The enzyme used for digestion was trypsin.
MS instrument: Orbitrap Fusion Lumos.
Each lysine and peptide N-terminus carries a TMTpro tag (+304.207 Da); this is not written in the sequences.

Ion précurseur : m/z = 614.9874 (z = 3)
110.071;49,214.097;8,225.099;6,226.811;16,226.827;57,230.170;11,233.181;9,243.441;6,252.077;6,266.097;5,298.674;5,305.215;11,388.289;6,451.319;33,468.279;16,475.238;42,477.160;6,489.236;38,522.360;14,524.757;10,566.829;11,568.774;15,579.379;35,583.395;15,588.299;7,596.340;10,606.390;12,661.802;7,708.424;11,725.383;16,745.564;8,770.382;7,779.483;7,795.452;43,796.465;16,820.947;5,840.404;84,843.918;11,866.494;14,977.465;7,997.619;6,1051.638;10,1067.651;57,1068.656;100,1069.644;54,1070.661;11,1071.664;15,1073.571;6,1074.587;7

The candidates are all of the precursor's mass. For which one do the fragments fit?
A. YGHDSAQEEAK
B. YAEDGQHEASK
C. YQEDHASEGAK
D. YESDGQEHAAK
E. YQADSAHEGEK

Best fit: C
Ion types: b and y; matched: 3 for A, 4 for B, 13 for C, 3 for D and 3 for E.

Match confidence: confident, 99%
Assigned peaks: 110.071 (imm H); 305.215 (whole tag); 451.319 (y1); 468.279 (b1); 489.236 (b5²⁺); 522.360 (y2); 524.757 (b6²⁺); 579.379 (y3); 596.340 (b2); 708.424 (y4); 725.383 (b3); 795.452 (y5); 840.404 (b4); 866.494 (y6); 977.465 (b5)